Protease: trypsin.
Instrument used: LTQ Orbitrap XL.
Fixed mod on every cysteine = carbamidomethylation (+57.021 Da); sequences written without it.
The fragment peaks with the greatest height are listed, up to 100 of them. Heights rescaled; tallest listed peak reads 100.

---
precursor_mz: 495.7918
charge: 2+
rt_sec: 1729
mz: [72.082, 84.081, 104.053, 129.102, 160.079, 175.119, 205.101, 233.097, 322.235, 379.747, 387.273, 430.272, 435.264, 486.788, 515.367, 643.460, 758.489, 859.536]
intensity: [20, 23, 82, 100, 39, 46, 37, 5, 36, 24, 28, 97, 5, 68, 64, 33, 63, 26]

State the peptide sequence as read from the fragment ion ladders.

The precursor, m/z 495.7918 with charge state 2+, has neutral mass 989.569 Da.

The y ions, taken from the C-terminus, build up from water plus a proton (19.018):
y1 175.119: +156.101 = R
y3 387.273: +212.154 = maybe L/I + V; order not shown
y4 515.367: +128.094 = K
y5 643.460: +128.093 = K
y6 758.489: +115.029 = D
y7 859.536: +101.047 = T
Between the last y ion and the whole peptide (MH+): 131.04 = M

Together the steps give MTDKK(212.154 Da)R, with each open stretch written as its mass.

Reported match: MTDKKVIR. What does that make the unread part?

212.154 Da is VI, whose residues add up to 212.152.
The whole peptide comes to 989.569 Da, against 989.569 measured.

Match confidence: 0.99
What each peak is: 175.119 = y1; 387.273 = y3; 515.367 = y4; 643.460 = y5; 322.235 = y5 2+; 758.489 = y6; 379.747 = y6 2+; 859.536 = y7; 430.272 = y7 2+; 233.097 = b2; 205.101 = a2; 486.788 = precursor-H2O 2+; 72.082 = Imm-V; 84.081 = Imm-K-NH3; 104.053 = Imm-M